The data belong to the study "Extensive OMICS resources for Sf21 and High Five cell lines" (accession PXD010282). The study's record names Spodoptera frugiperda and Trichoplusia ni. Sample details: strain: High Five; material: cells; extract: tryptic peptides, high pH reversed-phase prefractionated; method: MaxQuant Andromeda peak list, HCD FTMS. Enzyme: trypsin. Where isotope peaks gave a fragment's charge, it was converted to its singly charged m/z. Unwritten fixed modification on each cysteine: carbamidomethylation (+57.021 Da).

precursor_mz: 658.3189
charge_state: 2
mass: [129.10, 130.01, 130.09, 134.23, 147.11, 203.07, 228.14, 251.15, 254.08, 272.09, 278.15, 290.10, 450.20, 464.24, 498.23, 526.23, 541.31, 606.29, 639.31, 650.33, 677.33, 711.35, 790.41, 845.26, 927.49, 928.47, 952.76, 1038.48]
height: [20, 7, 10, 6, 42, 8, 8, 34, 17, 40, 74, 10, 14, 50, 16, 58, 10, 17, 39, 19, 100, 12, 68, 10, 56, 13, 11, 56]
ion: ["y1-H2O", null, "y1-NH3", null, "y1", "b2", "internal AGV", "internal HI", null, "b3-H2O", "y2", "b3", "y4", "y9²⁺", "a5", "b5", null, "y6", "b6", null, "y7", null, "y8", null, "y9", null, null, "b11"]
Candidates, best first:
1. DSSVHIAGVGDMK	0.99
Modified residues: none
Monoisotopic mass: 1314.6238 Da
Precursor error: -0.4 ppm
Cleavages seen: 9 of 12
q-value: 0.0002
Protein match: Ribosome biogenesis protein BMS1 homolog (LOC113500257, A0A7E5W8F9)
Order not shown by the fragments: D1-S2, G8-V9, G10-D11